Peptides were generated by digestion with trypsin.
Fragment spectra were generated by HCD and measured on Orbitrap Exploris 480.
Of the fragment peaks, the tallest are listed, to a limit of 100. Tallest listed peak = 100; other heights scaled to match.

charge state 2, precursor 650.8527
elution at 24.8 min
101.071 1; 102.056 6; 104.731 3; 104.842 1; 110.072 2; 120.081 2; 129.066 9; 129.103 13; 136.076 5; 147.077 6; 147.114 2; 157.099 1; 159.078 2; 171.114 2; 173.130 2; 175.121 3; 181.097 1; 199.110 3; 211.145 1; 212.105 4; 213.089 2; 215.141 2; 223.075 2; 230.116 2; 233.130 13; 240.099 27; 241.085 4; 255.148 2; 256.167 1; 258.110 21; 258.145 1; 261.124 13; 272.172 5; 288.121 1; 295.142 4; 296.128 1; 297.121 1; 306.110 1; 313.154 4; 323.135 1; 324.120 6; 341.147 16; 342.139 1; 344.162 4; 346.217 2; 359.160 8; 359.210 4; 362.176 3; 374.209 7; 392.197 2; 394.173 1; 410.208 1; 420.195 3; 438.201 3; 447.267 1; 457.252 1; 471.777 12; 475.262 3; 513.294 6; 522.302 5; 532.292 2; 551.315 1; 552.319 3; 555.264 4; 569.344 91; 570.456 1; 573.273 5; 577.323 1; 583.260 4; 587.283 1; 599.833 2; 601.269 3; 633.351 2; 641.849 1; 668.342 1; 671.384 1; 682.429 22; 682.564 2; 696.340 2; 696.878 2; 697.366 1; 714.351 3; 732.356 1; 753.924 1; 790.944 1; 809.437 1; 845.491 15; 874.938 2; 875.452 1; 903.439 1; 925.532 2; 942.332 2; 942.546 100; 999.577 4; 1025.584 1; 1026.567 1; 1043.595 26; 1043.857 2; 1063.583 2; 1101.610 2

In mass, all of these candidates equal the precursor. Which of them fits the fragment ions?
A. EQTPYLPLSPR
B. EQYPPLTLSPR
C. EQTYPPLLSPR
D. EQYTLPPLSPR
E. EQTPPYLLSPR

Answer: A
Counting the matched b and y ions gives 13 for A, 6 for B, 10 for C, 8 for D and 10 for E.

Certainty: 0.99
Assignments:
- 175.121: y1
- 272.172: y2
- 359.210: y3
- 569.344: y5
- 682.429: y6
- 845.491: y7
- 942.546: y8
- 471.777: y8²⁺
- 1043.595: y9
- 522.302: y9²⁺
- 258.110: b2
- 359.160: b3
- 732.356: b6
- 255.148: y2-NH3
- 552.319: y5-NH3
- 1025.584: y9-H2O
- 1026.567: y9-NH3
- 513.294: y9-H2O²⁺
- 577.323: y10-H2O²⁺
- 240.099: b2-H2O
- 241.085: b2-NH3
- 341.147: b3-H2O
- 438.201: b4-H2O
- 601.269: b5-H2O
- 714.351: b6-H2O
- 102.056: a1
- 230.116: a2
- 641.849: precursor-H2O²⁺
- 171.114: TP-CO internal
- 181.097: TP-H2O internal
- 199.110: TP internal
- 211.145: LP internal
- 233.130: PY-CO internal
- 261.124: PY internal
- 344.162: TPY-H2O internal
- 362.176: TPY internal
- 374.209: PYL internal
- 475.262: TPYL internal
- 671.384: PYLPLS internal
- 101.071: immonium Q
- 136.076: immonium Y